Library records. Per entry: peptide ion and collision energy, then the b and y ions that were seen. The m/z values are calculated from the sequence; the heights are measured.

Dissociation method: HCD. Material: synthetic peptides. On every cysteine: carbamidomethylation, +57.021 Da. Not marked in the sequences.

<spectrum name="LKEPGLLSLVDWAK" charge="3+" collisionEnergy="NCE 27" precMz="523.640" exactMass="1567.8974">
<x>147.113 218.150 242.186 263.155 309.666 319.697 366.208 371.229 376.239 404.229 409.724 419.755 466.266 468.282 476.297 519.256 525.303 525.832 599.845 618.325 638.387 664.366 711.903 728.414 731.409 751.471 818.441 838.503 931.525 951.587 1101.630 1165.683 1198.683</x>
<height>5 7 8 1 5 10 11 7 21 17 10 16 8 3 5 43 13 1 3 100 67 1 1 4 36 15 81 13 7 4 1 1 1</height>
<assignment>"y1" "y2" "b2" "b5^2+" "y5^2+" "b6^2+" "y6^2+" "b3" "b7^2+" "y3" "y7^2+" "b8^2+" "y8^2+" "b4" "b9^2+" "y4" "b5" "b10^2+" "y11^2+" "y5" "b6" "y12^2+" "b13^2+" "y13^2+" "y6" "b7" "y7" "b8" "y8" "b9" "y10" "b11" "y11"</assignment>
</spectrum>

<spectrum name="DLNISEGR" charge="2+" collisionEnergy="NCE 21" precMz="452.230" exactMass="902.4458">
<x>175.119 229.118 232.140 281.153 338.175 343.161 361.183 394.717 448.215 456.245 543.277 561.299 675.342</x>
<height>1 43 8 1 10 49 13 3 100 11 2 40 94</height>
<assignment>"y1" "b2" "y2" "y5^2+" "y6^2+" "b3" "y3" "y7^2+" "y4" "b4" "b5" "y5" "y6"</assignment>
</spectrum>

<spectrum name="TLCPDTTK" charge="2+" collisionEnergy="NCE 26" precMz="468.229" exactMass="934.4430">
<x>147.113 215.139 248.160 349.208 361.163 417.705 721.319 834.403</x>
<height>3 74 2 5 6 3 100 4</height>
<assignment>"y1" "b2" "y2" "y3" "y6^2+" "y7^2+" "y6" "y7"</assignment>
</spectrum>

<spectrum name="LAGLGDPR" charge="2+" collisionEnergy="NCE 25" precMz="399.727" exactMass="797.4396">
<x>175.119 185.128 242.150 272.172 279.156 307.666 355.234 387.199 412.255 444.220 527.282 557.304 614.326 685.363</x>
<height>2 23 15 100 1 1 2 1 1 12 4 3 57 22</height>
<assignment>"y1" "b2" "b3" "y2" "y5^2+" "y6^2+" "b4" "y3" "b5" "y4" "b6" "y5" "y6" "y7"</assignment>
</spectrum>

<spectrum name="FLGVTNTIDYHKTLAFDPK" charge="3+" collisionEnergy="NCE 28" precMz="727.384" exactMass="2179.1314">
<x>147.113 244.166 261.160 318.181 417.250 577.298 610.327 695.362 791.430 831.928 846.472 882.452 931.986 960.497 961.499 968.994 1017.520</x>
<height>16 98 32 24 8 4 12 4 5 13 12 60 10 100 37 23 5</height>
<assignment>"y1" "y2" "b2" "b3" "b4" "y5" "y10^2+" "b12^2+" "y7" "y14^2+" "b8" "y15^2+" "y16^2+" "y17^2+" "b9" "b17^2+" "b18^2+"</assignment>
</spectrum>

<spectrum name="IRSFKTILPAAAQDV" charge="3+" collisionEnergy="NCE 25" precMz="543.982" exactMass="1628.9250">
<x>118.086 233.113 270.192 361.172 423.763 432.209 480.305 504.293 528.832 564.350 599.869 632.388 635.388 671.336 699.417 756.930 846.520 959.604 1056.656 1269.768</x>
<height>31 56 2 5 2 2 9 2 2 22 71 2 52 4 57 100 3 12 1 1</height>
<assignment>"y1" "y2" "b2" "y3" "b7^2+" "y4" "b8^2+" "b4" "b9^2+" "b10^2+" "b11^2+" "b5" "b12^2+" "y7" "b13^2+" "b14^2+" "b7" "b8" "b9" "b12"</assignment>
</spectrum>

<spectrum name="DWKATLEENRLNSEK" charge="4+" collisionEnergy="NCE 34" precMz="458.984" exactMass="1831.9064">
<x>147.113 276.155 301.650 302.114 363.187 373.711 415.207 430.208 430.733 477.230 495.254 501.246 559.775 590.314 602.293 616.318 666.841 702.360 715.377 766.407 844.420 860.458 973.463</x>
<height>100 7 3 10 12 4 2 2 38 8 62 12 92 5 28 23 11 11 10 3 4 2 3</height>
<assignment>"y1" "y2" "b5^2+" "b2" "y3" "y6^2+" "b10^3+" "b3" "y7^2+" "y4" "y8^2+" "b4" "y9^2+" "y5" "b5" "y10^2+" "y11^2+" "y12^2+" "b6" "y13^2+" "b7" "y7" "b8"</assignment>
</spectrum>

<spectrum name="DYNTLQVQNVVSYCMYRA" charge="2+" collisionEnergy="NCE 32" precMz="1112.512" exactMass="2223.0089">
<x>279.098 393.140 494.188 607.272 700.291 735.331 834.399 863.354 950.386 1049.454 1148.523 1262.566 1390.624 1489.693 1617.751</x>
<height>9 12 67 17 48 12 16 35 98 100 14 75 79 60 36</height>
<assignment>"b2" "b3" "b4" "b5" "y5" "b6" "b7" "y6" "y7" "y8" "y9" "y10" "y11" "y12" "y13"</assignment>
</spectrum>

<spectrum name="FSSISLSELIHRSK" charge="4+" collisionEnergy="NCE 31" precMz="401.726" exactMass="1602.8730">
<x>147.113 234.145 235.108 264.156 320.698 322.140 377.240 390.246 435.224 441.761 485.277 486.275 522.256 527.305 541.819 585.336 640.389 753.473 882.516 969.548</x>
<height>11 7 12 10 14 12 31 16 4 17 100 10 7 69 21 13 45 24 5 8</height>
<assignment>"y1" "y2" "b2" "y4^2+" "y5^2+" "b3" "y6^2+" "y3" "b4" "y7^2+" "y8^2+" "y13^3+" "b5" "y4" "y9^2+" "y10^2+" "y5" "y6" "y7" "y8"</assignment>
</spectrum>

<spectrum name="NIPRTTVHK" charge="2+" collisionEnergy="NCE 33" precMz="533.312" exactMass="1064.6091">
<x>147.113 228.134 284.172 419.748 460.259 481.288 683.383 782.452 838.489 919.511</x>
<height>62 17 34 40 29 7 8 100 92 43</height>
<assignment>"y1" "b2" "y2" "y7^2+" "b8^2+" "b4" "b6" "b7" "y7" "b8"</assignment>
</spectrum>

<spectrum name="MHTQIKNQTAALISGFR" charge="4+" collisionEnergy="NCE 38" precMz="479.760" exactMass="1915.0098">
<x>175.119 269.107 322.187 370.154 379.209 466.241 491.250 498.213 577.293 579.325 611.297 692.409 763.446</x>
<height>57 57 8 10 30 100 3 10 3 40 12 9 4</height>
<assignment>"y1" "b2" "y2" "b3" "y3" "y4" "b8^2+" "b4" "b10^2+" "y5" "b5" "y6" "y7"</assignment>
</spectrum>

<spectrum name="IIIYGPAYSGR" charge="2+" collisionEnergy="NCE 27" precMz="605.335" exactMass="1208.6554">
<x>175.119 227.175 232.140 319.172 325.666 340.259 354.177 435.709 482.236 492.251 503.323 548.793 553.273 560.344 650.326 707.347 728.434 870.410 983.495 1096.579</x>
<height>1 100 1 3 6 30 7 6 4 15 3 3 2 3 47 93 1 97 80 6</height>
<assignment>"y1" "b2" "y2" "y3" "y6^2+" "b3" "y7^2+" "y8^2+" "y4" "y9^2+" "b4" "y10^2+" "y5" "b5" "y6" "y7" "b7" "y8" "y9" "y10"</assignment>
</spectrum>